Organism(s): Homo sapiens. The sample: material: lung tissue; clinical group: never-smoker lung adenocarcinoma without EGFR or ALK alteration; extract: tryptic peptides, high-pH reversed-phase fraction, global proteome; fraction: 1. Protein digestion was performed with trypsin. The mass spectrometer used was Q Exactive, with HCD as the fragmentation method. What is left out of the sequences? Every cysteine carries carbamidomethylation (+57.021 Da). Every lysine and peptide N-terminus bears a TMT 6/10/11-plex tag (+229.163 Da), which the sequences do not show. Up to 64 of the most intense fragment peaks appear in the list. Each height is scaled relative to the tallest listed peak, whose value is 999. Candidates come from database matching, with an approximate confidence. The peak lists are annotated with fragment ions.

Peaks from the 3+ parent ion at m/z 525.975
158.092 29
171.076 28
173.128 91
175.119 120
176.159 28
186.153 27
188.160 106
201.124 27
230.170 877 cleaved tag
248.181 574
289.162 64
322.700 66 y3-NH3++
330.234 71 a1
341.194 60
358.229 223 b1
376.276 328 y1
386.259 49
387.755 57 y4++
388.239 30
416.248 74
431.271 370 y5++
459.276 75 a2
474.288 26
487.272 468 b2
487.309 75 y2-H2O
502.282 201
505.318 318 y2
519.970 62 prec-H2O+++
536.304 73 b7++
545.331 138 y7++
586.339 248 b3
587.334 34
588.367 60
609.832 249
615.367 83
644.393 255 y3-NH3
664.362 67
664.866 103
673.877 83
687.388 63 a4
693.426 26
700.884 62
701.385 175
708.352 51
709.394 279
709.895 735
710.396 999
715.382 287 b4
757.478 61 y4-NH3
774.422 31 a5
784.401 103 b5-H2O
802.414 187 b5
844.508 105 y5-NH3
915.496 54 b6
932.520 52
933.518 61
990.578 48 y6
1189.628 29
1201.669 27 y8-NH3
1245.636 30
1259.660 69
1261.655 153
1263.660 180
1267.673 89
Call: QEVESLREK (prob. 0.99)
Modified residues: only the fixed ones; Theoretical neutral mass: 1574.9034 Da; Protein match: CAP-Gly domain-containing linker protein 2 (CLIP2, Q9UDT6); Position in protein: 778-786; Taxon: Homo sapiens; Observed mass: 1574.903 Da; Residues the ladder does not order: none